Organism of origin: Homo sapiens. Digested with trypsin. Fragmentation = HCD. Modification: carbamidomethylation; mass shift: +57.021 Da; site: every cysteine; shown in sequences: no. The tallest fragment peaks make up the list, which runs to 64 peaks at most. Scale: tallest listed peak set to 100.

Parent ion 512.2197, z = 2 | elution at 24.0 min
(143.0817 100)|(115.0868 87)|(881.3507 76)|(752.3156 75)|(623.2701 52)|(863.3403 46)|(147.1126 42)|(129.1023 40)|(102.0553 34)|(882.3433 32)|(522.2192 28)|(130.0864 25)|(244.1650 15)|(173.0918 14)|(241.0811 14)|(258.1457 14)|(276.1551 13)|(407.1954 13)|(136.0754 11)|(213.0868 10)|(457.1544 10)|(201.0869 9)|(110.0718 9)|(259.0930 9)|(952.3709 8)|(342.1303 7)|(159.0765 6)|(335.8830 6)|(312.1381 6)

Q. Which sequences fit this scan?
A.
- AAEETN(+0.98)MEK (0.99)

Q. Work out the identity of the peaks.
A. imm. E (102.0553); a2 (115.0868); y1-H2O (129.1023); y1-NH3 (130.0864); b2 (143.0817); y1 (147.1126); internal AE-CO (173.0918); internal AE (201.0869); internal EE-H2O (241.0811); y2-H2O (258.1457); internal EE (259.0930); y2 (276.1551); y5++ (312.1381); y3 (407.1954); y4 (522.2192); y5 (623.2701); y6 (752.3156); y7-H2O (863.3403); y7 (881.3507)